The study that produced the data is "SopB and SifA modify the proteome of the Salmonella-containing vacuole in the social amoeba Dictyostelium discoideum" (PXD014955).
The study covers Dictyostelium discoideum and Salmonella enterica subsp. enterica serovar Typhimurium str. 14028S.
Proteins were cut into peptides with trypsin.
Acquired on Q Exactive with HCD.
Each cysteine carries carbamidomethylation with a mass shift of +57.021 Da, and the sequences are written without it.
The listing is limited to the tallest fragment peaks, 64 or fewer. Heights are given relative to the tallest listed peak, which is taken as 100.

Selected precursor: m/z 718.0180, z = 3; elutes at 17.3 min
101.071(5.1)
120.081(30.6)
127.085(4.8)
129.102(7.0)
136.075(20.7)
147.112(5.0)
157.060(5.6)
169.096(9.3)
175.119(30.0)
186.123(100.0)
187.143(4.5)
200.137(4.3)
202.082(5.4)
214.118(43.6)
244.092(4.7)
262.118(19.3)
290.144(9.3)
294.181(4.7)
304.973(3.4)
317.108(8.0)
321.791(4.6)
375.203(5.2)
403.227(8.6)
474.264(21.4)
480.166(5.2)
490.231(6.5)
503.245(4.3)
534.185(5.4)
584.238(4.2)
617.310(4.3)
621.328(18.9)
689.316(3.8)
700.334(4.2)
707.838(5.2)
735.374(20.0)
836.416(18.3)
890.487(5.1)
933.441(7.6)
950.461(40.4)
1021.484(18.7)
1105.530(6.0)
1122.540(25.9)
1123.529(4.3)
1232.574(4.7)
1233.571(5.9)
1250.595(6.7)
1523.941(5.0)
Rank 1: NVFNLDQAQTANTNFAIDR, 99%
PTMs: none
Theoretical neutral mass: 2151.0345 Da
Mass error: -1.1 ppm
Intensity explained: 75%
Cleavages seen: 12 of 18
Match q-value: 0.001
Source protein: Monalysin Pore-forming domain-containing protein (DDB_G0282815, Q54RZ4)
Position in protein: 57-75
Species: Dictyostelium discoideum
Measured neutral mass: 2151.032 Da
Residues the ladder does not order: N1-V2, F3-A8
Labelled peaks: 101.071 = Q immonium | 120.081 = F immonium | 175.119 = y1 | 186.123 = a2 | 214.118 = b2 | 244.092 = DQ internal | 262.118 = FN internal | 290.144 = y2 | 403.227 = y3 | 474.264 = y4 | 621.328 = y5 | 735.374 = y6 | 836.416 = y7 | 933.441 = y8-NH3 | 950.461 = y8 | 1021.484 = y9 | 1105.530 = y10-NH3 | 1122.540 = y10 | 1232.574 = y11-H2O | 1233.571 = y11-NH3 | 1250.595 = y11